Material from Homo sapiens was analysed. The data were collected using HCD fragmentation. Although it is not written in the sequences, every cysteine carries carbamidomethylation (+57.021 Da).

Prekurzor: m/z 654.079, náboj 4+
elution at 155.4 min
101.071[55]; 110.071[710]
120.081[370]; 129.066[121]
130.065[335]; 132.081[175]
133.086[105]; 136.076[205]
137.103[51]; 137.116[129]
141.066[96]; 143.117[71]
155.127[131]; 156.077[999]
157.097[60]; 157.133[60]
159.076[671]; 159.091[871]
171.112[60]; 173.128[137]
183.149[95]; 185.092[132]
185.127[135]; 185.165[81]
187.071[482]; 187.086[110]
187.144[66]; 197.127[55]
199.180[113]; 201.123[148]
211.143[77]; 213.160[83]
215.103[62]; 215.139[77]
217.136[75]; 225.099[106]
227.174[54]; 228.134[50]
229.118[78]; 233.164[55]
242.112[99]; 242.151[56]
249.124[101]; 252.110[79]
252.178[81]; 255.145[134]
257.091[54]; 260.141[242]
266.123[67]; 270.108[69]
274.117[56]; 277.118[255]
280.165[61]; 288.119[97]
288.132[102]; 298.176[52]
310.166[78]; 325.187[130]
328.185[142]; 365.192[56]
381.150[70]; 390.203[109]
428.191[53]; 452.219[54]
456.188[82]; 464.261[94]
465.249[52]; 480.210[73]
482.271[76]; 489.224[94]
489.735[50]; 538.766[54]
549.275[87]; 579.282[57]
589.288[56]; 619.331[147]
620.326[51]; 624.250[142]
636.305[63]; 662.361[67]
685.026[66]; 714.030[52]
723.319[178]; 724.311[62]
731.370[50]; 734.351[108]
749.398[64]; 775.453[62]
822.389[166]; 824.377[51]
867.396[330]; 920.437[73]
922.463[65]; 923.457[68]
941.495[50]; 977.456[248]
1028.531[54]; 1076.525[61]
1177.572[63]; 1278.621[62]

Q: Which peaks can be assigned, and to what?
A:
imm Q: 101.071
imm H: 110.071
y1: 156.077
int VG: 157.097
a2: 159.076
imm W: 159.091
int SL-CO: 173.128
int PL-CO: 183.149
int SP: 185.092
b2: 187.071
int LT-CO: 187.144
int LT-H2O: 197.127
int LL-CO: 199.180
int SL: 201.123
int PL: 211.143
int LT: 215.139
int HS: 225.099
int LL: 227.174
int LN: 228.134
int NH: 252.110
y2: 255.145
int TW-CO: 260.141
int HQ: 266.123
b3-H2O: 270.108
int WS: 274.117
int SPL-H2O: 280.165
b3: 288.119
int TW: 288.132
int SPL: 298.176
y5 2+: 310.166
int PLN: 325.187
int LNH: 365.192
int DHQ: 381.150
b4-H2O: 456.188
y4-H2O: 464.261
y4-NH3: 465.249
y4: 482.271
y9 2+: 538.766
int PLNHS: 549.275
y10 2+: 589.288
y5: 619.331
int PLNHSL: 662.361
y18 3+: 685.026
y19 3+: 714.030
y6: 734.351
b8-H2O: 867.396
y7: 920.437
y8: 977.456
y9: 1076.525
y10: 1177.572
y11: 1278.621

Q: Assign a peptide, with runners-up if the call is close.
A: DATWSPLNHSLLTTVGWDHQVVH (near certain)

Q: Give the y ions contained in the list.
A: y1, y2, y4, y5, y6, y7, y8, y9, y10, y11, y18 and y19.

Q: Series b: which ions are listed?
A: b2 and b3.

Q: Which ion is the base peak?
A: That peak, m/z 156.077, is y1: the last residue (H), charge 1+.

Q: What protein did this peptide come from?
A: Methylosome protein WDR77 (WDR77, Q9BQA1), residues 302 to 324.